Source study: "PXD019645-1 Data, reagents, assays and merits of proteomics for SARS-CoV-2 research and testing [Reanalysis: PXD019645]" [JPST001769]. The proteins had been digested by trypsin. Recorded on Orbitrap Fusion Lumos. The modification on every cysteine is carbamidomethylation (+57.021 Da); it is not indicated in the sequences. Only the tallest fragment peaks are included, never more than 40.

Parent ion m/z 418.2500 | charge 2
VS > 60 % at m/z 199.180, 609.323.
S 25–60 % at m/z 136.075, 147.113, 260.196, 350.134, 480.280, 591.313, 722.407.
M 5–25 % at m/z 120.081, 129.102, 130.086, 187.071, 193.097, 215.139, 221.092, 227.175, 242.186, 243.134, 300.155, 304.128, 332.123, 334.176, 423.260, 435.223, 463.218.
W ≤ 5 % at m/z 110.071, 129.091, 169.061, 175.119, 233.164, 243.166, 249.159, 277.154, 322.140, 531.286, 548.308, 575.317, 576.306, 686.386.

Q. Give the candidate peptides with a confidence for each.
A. LLEGYLK
Conf.: 99%

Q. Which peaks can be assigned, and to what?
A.
199.180  a2+
609.323  y5+
722.407  y6+
260.196  y2+
350.134  int. EGY
136.075  imm Y
480.280  y4+
591.313  y5-H2O+
147.113  y1+
129.102  y1-H2O+
227.175  b2+
463.218  int. LEGY
300.155  int. LEG
130.086  y1-NH3+
243.134  int. LE
187.071  int. EG
423.260  y3+
332.123  int. EGY-H2O
242.186  y2-H2O+
221.092  int. GY
215.139  int. LE-CO
334.176  int. GYL
193.097  int. GY-CO
548.308  a5+
169.061  int. EG-H2O
249.159  int. YL-CO
576.306  b5+
277.154  int. YL

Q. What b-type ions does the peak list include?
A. b2 and b5.

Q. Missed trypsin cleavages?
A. There are none.